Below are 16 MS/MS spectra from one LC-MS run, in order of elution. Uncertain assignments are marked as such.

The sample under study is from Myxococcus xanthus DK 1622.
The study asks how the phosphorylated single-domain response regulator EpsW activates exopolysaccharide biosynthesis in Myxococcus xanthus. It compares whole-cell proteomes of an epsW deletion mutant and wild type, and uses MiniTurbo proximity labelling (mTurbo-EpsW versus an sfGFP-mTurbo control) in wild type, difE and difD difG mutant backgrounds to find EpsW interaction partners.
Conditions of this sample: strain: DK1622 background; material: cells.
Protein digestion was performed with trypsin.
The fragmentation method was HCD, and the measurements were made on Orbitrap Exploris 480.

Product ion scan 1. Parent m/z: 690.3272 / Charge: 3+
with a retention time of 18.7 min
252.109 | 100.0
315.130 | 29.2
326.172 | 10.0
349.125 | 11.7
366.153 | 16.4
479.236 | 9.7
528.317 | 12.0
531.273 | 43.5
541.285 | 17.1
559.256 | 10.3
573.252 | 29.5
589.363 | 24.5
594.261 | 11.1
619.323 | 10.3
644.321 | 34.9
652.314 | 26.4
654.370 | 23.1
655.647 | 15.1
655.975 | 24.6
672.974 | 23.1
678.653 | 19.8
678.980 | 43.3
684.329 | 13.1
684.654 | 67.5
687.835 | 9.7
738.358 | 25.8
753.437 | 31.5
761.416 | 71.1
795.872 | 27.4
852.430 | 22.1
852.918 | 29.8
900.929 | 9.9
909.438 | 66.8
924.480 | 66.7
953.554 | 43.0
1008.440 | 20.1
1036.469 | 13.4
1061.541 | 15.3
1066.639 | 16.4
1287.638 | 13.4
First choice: NHNLDTSPEHYGDIISTR, confident, 99%
Calculated mass: 2067.9610 Da; Taxon: Myxococcus xanthus
Fragment assignments: 252.11 = b2; 761.42 = y7; 684.65 = precursor-17(3+); 909.44 = y16(2+); 924.48 = y8; 531.27 = y9(2+); 644.32 = y11(2+); 573.25 = b10(2+); 795.87 = y14(2+); 652.31 = y17(3+); 738.36 = y13(2+); 589.36 = y5; 1008.44 = b9; 366.15 = b3; 1061.54 = y9; 1287.64 = y11; 684.33 = precursor-18(3+); 349.13 = b3-17; 594.26 = b5; 900.93 = y16-17(2+); 687.84 = y12(2+); 479.24 = b4

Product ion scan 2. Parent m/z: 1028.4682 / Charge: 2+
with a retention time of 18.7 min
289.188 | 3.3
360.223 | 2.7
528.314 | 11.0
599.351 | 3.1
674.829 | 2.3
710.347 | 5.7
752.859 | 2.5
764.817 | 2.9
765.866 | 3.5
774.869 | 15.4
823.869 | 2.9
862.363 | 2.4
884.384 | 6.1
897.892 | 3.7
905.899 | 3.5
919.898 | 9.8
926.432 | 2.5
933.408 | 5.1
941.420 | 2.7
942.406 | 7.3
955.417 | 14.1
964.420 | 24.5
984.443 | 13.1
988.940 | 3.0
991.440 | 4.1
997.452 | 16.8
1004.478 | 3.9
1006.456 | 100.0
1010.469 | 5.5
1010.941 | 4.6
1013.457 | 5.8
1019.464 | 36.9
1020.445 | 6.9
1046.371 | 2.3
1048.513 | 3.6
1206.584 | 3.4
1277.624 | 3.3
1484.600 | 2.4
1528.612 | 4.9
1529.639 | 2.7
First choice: no reliable match

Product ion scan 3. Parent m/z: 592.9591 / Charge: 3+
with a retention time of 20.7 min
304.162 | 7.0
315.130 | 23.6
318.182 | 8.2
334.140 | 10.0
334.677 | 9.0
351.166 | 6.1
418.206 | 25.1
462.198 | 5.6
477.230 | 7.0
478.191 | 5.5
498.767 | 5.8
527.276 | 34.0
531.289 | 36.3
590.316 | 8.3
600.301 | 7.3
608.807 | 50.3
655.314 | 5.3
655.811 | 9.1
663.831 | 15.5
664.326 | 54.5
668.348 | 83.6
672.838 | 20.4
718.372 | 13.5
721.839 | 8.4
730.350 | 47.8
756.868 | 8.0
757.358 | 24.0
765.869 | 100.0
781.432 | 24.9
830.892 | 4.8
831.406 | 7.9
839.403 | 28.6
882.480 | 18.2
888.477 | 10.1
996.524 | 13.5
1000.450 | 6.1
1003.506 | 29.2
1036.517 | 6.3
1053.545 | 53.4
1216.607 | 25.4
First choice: VFADQYGNTIHLNER, confident, 99%
Calculated mass: 1775.8591 Da; Taxon: Myxococcus xanthus
Fragment assignments: 765.87 = y13(2+); 668.35 = y5; 664.33 = y11-17(2+); 1053.55 = y9; 608.81 = y10(2+); 730.35 = y12(2+); 531.29 = y4; 527.28 = y9(2+); 839.40 = y14(2+); 1216.61 = y10; 418.21 = y3; 781.43 = y6; 757.36 = y13-17(2+); 315.13 = int ADQ; 672.84 = y11(2+); 882.48 = y7; 663.83 = y11-18(2+); 996.52 = y8; 334.14 = int FAD; 334.68 = y5(2+); 721.84 = y12-17(2+); 318.18 = b3; 756.87 = y13-18(2+); 304.16 = y2; 1036.52 = y9-17; 498.77 = y8(2+); 462.20 = int FADQ; 478.19 = int ADQY; 830.89 = y14-17(2+)

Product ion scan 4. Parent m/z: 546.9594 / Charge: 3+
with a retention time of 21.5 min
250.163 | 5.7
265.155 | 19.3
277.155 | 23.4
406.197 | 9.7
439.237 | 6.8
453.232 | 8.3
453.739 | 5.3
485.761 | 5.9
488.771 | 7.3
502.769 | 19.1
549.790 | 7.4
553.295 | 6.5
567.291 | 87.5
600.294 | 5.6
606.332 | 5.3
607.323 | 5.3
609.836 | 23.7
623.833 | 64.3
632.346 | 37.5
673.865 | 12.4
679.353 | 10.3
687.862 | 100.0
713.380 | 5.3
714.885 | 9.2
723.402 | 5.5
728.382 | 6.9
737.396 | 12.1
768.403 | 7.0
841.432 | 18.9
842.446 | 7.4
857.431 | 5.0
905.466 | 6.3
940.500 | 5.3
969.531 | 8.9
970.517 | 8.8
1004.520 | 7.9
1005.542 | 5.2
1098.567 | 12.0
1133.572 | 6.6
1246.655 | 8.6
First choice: YLEKPHHVEIQVF, confident, 99%
Calculated mass: 1637.8566 Da; Taxon: Myxococcus xanthus
Fragment assignments: 687.86 = b11(2+); 567.29 = b9(2+); 623.83 = b10(2+); 277.16 = b2; 265.16 = y2; 502.77 = b8(2+); 737.40 = b12(2+); 679.35 = b11-17(2+); 406.20 = b3; 1246.66 = b10; 453.23 = b7(2+); 768.40 = b6; 1133.57 = b9; 553.30 = y9(2+); 905.47 = b7

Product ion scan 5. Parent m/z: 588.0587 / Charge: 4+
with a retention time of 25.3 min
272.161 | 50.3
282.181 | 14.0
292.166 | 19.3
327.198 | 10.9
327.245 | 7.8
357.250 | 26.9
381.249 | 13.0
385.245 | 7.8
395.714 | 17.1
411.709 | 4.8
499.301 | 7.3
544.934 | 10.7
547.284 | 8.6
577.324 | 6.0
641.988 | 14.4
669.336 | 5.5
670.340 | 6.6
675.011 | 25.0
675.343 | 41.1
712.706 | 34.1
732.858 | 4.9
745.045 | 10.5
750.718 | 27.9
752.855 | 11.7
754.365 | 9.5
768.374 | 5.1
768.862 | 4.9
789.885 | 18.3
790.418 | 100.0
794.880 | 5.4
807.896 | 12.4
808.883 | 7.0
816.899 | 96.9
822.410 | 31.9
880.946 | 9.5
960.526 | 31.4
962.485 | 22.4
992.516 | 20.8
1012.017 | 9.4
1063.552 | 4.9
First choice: VNIVYKPATGNAQEQVELPLK + a calcium ion in place of two protons (+37.947 Da) (site open), possible, 40%
Fragment assignments: 816.90 = y15(2+); 675.34 = y18(3+) iso1; 712.71 = y19(3+); 750.72 = y20(3+); 357.25 = y3; 675.01 = y18(3+); 962.49 = y17(2+); 641.99 = y17(3+); 807.90 = y15-18(2+); 880.95 = y16(2+); 1012.02 = y18(2+); 768.37 = y14(2+); 732.86 = y13(2+)

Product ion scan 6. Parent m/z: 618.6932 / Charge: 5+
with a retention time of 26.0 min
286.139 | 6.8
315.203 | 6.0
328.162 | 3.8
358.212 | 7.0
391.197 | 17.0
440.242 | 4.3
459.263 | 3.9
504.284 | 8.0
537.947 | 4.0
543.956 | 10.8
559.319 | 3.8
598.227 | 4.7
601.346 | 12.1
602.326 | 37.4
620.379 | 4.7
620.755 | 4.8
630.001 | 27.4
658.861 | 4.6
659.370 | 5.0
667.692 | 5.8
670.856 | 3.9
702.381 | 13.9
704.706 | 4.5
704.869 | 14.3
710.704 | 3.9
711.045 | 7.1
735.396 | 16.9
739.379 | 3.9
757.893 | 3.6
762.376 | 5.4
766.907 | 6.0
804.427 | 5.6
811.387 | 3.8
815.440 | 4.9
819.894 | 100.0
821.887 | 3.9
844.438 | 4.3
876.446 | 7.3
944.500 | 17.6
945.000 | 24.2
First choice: NNVNC[Carbamidomethyl]TAHAGEAYGPESISQAIHNLGAHR as its M+1 isotope, possible, 60% or NNVN[Deamidated]C[Carbamidomethyl]TAHAGEAYGPESISQAIHNLGAHR, unlikely, 15% or N[Deamidated]NVNC[Carbamidomethyl]TAHAGEAYGPESISQAIHNLGAHR, unlikely, 5%
Fragment assignments (first sequence): 602.33 = y11(2+); 702.38 = y13(2+); 543.96 = y15(3+); 766.91 = y14(2+); 804.43 = y7; 815.44 = y15(2+); 658.86 = y12(2+); 440.24 = y4; 459.26 = y8(2+); 328.16 = b3; 757.89 = y14-18(2+)

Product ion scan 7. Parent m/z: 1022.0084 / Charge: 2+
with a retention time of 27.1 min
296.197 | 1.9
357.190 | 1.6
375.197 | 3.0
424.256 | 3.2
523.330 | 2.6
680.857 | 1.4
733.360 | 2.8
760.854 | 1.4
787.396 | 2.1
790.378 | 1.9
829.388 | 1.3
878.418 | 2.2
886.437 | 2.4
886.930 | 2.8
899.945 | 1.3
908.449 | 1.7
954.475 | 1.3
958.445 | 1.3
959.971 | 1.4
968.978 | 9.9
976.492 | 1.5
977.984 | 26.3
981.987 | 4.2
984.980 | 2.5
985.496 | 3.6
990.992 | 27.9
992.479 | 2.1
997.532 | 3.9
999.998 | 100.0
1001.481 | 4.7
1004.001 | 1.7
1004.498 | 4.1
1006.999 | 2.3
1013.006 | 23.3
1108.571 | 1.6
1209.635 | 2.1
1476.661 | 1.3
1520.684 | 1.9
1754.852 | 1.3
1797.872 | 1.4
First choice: AGVPVVPGTTEPIPSVEEAR with a calcium ion in place of two protons (+37.947 Da) (unlocalised), possible, 40%
Fragment assignments: 977.98 = y19-17(2+); 1013.01 = precursor-18(2+); 997.53 = y9; 424.26 = b5; 375.20 = y3; 523.33 = b6; 787.40 = y7; 296.20 = int VPV; 1520.68 = y14; 908.45 = y17(2+); 357.19 = y3-18; 760.85 = y14(2+); 1797.87 = b18; 899.95 = y17-17(2+)

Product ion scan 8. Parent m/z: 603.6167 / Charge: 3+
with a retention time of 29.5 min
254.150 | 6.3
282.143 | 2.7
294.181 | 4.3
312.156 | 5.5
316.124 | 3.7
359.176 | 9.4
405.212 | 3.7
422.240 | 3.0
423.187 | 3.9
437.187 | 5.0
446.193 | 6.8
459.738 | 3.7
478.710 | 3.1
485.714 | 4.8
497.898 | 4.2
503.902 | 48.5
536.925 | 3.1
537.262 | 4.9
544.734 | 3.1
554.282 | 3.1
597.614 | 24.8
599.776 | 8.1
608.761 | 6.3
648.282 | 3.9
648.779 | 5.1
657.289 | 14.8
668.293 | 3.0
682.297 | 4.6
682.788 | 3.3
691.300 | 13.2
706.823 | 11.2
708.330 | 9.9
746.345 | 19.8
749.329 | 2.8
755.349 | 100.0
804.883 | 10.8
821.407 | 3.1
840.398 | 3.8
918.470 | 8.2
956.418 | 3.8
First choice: EAVPVDLEPLGNDQFK + a calcium ion in place of two protons (+37.947 Da) (site open), probable, 90%
Taxon: Myxococcus xanthus
Fragment assignments: 755.35 = y13(2+); 503.90 = y13(3+); 597.61 = precursor-18(3+); 746.35 = y13-18(2+); 657.29 = y11(2+); 691.30 = y6-17; 706.82 = y12(2+); 804.88 = y14(2+); 708.33 = y6; 918.47 = y8; 648.78 = y11-17(2+); 537.26 = y4; 294.18 = y2; 648.28 = y11-18(2+); 840.40 = y15(2+); 405.21 = y3-17; 459.74 = y8(2+); 536.93 = y14(3+); 422.24 = y3; 282.14 = b3-18

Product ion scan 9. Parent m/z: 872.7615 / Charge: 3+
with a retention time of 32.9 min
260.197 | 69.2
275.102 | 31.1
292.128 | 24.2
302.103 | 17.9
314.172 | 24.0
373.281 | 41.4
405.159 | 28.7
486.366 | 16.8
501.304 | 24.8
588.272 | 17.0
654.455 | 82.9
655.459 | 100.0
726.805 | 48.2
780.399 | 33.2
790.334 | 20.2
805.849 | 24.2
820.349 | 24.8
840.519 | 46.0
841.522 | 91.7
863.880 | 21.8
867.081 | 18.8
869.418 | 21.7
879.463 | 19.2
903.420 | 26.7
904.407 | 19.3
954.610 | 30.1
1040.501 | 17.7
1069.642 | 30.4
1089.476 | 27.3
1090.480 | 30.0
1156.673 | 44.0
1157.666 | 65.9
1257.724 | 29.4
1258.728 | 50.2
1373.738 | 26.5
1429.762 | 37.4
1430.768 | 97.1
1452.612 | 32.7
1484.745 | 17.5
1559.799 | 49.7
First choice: DLATHELVPEEWGGDTIMVPVSAK plus a sodium ion in place of a proton (+21.982 Da), site not determined, unlikely, 25%
Fragment assignments: 780.40 = b7; 501.30 = y5; 869.42 = y16(2+); 879.46 = b8; 867.08 = precursor-17(3+)

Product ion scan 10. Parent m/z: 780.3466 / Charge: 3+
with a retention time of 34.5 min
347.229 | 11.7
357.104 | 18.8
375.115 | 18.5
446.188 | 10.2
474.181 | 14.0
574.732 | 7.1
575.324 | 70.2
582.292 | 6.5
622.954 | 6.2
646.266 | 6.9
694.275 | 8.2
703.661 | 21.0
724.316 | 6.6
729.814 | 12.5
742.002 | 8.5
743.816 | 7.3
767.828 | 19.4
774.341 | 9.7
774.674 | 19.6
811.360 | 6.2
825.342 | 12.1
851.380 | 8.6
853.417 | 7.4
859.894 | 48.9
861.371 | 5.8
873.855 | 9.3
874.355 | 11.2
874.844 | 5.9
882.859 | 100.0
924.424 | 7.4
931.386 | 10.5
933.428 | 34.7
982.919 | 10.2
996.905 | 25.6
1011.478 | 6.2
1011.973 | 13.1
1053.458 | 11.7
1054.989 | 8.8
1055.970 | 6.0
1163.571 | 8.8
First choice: no reliable match

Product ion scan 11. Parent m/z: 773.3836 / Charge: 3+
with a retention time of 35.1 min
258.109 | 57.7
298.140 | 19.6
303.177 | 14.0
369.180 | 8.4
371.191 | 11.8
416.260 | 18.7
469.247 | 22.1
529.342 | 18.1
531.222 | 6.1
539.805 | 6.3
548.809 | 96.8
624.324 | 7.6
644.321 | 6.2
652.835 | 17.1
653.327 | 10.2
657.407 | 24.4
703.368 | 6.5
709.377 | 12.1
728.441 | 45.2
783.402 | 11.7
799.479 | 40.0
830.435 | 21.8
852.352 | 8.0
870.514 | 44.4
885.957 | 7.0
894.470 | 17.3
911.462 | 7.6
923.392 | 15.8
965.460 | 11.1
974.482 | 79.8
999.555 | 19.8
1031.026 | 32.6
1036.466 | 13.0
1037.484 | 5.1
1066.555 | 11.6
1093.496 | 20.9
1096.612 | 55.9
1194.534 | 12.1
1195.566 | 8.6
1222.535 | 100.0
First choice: DAALC[Carbamidomethyl]QLELGEPEAAAQLLQR and a sodium ion in place of a proton (+21.982 Da), position not fixed by the fragments, probable, 90%
Taxon: Myxococcus xanthus
Fragment assignments: 1222.54 = b11; 548.81 = y10(2+); 974.48 = y17(2+); 258.11 = b3; 1096.61 = y10; 728.44 = y6; 870.51 = y8; 799.48 = y7; 1031.03 = y18(2+); 657.41 = y5; 830.44 = y15(2+); 999.56 = y9; 298.14 = int PEA; 416.26 = y3; 529.34 = y4; 894.47 = y16(2+); 652.84 = y12(2+); 303.18 = y2; 709.38 = y13(2+); 371.19 = b4; 1066.56 = y19(2+); 965.46 = y17-18(2+); 369.18 = int PEAA; 624.32 = y11(2+); 885.96 = y16-17(2+); 539.81 = y10-18(2+); 644.32 = y12-17(2+); 531.22 = b5

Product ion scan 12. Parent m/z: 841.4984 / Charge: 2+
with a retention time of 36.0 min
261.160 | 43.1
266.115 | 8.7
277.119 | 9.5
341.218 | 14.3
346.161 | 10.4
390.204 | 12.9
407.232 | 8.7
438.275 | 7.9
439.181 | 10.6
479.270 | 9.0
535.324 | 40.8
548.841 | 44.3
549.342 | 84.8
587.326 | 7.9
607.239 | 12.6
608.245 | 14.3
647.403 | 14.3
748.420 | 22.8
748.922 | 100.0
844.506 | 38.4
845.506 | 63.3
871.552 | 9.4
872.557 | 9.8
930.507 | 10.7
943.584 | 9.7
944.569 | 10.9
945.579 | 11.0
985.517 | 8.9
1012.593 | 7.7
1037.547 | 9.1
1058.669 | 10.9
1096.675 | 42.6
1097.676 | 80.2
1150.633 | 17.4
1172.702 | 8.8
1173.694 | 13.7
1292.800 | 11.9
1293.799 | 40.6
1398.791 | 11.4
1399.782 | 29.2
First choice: IFEPVPQTLVNVVVK, likely, 70%
Fragment assignments: 548.84 = y10(2+); 261.16 = b2; 1096.68 = y10; 390.20 = b3; 1292.80 = y12

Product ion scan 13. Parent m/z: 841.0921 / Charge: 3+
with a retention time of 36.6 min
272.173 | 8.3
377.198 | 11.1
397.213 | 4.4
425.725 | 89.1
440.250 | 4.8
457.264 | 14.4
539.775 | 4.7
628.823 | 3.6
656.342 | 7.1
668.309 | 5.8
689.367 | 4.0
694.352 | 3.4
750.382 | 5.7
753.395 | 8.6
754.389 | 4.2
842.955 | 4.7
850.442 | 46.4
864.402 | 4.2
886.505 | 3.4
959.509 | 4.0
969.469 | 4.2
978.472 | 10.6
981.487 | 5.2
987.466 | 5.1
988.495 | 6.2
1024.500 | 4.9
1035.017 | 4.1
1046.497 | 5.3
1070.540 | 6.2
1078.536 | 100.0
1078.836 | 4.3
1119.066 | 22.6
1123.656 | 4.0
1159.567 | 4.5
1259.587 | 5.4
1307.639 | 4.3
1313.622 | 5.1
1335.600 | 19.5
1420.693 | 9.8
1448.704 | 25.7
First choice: SAMPALDLGM[Oxidation]PSAAIPMPPPSAEPR as its M+1 isotope, possible, 55% or SAMPALDLGMP[Oxidation]SAAIPMPPPSAEPR as its M+1 isotope, unlikely, 30%
Same sequence; the site is what is uncertain.
Taxon: Myxococcus xanthus
Fragment assignments (first sequence): 1078.54 = y10; 425.73 = y8(2+); 850.44 = y8; 377.20 = y7(2+); 753.40 = y7; 272.17 = y2; 656.34 = y6; 668.31 = b7-18; 750.38 = y15-18(2+); 981.49 = y9; 440.25 = int PSAAI; 539.78 = y10(2+); 397.21 = int PALD

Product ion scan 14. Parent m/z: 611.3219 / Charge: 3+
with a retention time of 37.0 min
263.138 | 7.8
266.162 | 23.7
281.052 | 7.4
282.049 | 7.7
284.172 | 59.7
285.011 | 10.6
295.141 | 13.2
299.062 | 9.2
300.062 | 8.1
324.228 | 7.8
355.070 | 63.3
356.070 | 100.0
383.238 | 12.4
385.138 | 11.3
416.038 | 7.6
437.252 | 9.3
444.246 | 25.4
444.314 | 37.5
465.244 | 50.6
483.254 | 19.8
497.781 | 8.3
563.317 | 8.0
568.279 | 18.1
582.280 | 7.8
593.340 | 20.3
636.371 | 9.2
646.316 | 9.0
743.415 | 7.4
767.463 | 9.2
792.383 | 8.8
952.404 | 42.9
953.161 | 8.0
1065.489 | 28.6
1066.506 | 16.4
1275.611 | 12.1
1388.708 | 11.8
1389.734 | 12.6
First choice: KYEFPGDDIPIIPGSAL, probable, 90%
Calculated mass: 1830.9404 Da
Fragment assignments: 952.40 = b8; 1065.49 = b9; 444.25 = y5; 568.28 = b4; 1275.61 = b11; 1388.71 = b12; 385.14 = int PGDD; 767.46 = y8; 324.23 = int IPI

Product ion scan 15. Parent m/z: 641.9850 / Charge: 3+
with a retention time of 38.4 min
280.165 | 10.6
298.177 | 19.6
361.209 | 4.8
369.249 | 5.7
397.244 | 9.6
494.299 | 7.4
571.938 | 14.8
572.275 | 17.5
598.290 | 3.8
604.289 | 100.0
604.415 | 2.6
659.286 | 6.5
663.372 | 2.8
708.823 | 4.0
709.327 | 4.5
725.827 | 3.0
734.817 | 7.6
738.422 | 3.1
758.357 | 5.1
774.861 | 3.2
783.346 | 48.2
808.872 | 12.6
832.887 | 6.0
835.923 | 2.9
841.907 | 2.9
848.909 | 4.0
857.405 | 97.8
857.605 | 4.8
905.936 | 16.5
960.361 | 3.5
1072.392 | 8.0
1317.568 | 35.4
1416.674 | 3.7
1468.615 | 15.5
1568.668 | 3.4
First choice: IPPTVVPFLEDMSDDVK with a sodium ion in place of a proton (+21.982 Da) (unlocalised), probable, 90%
Taxon: Myxococcus xanthus
Fragment assignments: 604.29 = y16(3+); 857.41 = y15(2+); 1317.57 = y11; 298.18 = int PTV; 572.28 = y15(3+) iso1; 905.94 = y16(2+); 571.94 = y15(3+); 808.87 = y14(2+); 280.17 = int PTV-18; 397.24 = int PTVV; 494.30 = int PPTVV; 659.29 = y11(2+); 758.36 = y13(2+); 361.21 = y3; 709.33 = y12(2+) iso1; 708.82 = y12(2+); 960.36 = y8

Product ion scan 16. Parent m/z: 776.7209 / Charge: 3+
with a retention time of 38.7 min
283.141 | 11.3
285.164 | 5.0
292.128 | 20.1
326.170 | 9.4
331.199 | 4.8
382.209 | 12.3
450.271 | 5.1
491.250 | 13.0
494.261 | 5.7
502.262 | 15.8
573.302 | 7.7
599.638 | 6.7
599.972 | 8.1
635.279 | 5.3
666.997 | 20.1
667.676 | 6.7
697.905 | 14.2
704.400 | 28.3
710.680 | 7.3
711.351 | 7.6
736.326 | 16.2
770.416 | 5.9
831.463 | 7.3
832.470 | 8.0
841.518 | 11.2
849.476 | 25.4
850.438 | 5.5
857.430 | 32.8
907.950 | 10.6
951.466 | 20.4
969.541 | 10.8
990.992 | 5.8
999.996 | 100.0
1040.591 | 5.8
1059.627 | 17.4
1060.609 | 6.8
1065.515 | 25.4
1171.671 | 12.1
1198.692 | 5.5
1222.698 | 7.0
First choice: VVMPSTPLDAYGLLITAC[Carbamidomethyl]QEK, carrying a sodium ion in place of a proton (+21.982 Da) at an undetermined site, possible, 40%
Fragment assignments: 1000.00 = y18(2+); 857.43 = y15(2+); 1065.52 = y19(2+); 951.47 = y17(2+); 292.13 = int AYG; 667.00 = y18(3+); 736.33 = y6; 907.95 = y16(2+); 710.68 = y19(3+); 990.99 = y18-18(2+); 635.28 = y5